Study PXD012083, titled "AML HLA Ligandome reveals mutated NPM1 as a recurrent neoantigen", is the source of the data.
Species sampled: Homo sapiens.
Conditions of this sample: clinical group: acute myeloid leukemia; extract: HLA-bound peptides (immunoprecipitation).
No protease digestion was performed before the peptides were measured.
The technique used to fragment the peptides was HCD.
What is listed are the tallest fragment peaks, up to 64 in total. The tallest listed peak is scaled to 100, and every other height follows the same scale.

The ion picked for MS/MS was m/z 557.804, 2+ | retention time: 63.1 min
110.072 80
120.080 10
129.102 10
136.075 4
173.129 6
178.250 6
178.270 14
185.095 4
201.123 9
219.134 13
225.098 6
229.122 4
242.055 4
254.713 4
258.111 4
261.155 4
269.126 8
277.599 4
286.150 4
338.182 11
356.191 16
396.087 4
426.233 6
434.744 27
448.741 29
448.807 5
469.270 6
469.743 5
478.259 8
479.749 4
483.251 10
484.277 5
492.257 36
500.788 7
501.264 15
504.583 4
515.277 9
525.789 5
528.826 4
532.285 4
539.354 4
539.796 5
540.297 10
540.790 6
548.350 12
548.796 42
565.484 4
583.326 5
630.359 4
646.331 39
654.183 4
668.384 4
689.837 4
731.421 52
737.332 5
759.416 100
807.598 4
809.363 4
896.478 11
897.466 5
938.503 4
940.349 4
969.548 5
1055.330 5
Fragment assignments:
219.134 → y2
356.191 → y3
469.270 → y4
583.326 → y5
286.150 → b2
532.285 → b4
646.331 → b5
759.416 → b6
896.478 → b7
448.741 → b7^2+
492.257 → b8^2+
201.123 → y2-H2O
338.182 → y3-H2O
484.277 → y8-H2O^2+
269.126 → b2-NH3
483.251 → b8-H2O^2+
731.421 → a6
548.796 → precursor-H2O^2+
225.098 → int HS
110.072 → immonium H
120.080 → immonium F
ID: ERFVNLHSL, probability 99%
Modifications: none; Calculated monoisotopic mass: 1113.5931 Da; From protein: F-box only protein 33 (FBXO33, Q7Z6M2); Position in protein: 303-311; Order not fixed by the main ion series: E1-R2, F3-V4